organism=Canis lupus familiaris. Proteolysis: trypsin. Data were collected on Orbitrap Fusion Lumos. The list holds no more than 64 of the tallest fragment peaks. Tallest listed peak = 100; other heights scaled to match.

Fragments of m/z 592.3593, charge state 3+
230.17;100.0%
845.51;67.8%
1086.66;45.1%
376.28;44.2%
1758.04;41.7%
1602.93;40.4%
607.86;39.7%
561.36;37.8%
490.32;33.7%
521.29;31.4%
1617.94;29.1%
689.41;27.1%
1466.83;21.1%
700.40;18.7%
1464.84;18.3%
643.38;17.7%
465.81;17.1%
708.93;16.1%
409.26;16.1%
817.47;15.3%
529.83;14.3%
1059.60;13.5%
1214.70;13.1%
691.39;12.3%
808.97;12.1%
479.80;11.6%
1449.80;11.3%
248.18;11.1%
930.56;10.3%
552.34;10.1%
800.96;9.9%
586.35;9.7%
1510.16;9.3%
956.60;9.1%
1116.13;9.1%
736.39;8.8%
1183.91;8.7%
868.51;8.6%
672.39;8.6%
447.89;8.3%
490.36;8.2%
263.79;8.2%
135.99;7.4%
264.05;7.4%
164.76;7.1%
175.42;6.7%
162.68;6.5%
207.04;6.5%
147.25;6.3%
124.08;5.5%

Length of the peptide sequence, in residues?
9 residues in total.

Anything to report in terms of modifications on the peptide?
Yes. On the peptide: a TMT 6/10/11-plex tag on the N-terminus, a TMT 6/10/11-plex tag on K2 and a TMT 6/10/11-plex tag on K9.

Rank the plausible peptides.
(tmt)-EK(tmt)ELQQANK(tmt)
How sure: high

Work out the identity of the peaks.
whole tag at 230.17, y(1) at 376.28, b(4)++ at 479.80, y(2) at 490.32, y(3) at 561.36, b(6)++ at 607.86, b(7)++ at 643.38, y(4)-NH3 at 672.39, y(4) at 689.41, b(8)-H2O++ at 691.39, b(8)++ at 700.40, y(8)++ at 708.93, y(5) at 817.47, b(3) at 845.51, y(6) at 930.56, y(7) at 1059.60, b(5) at 1086.66

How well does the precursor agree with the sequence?
A theoretical m/z of 592.3592 puts the error at +0.2 ppm.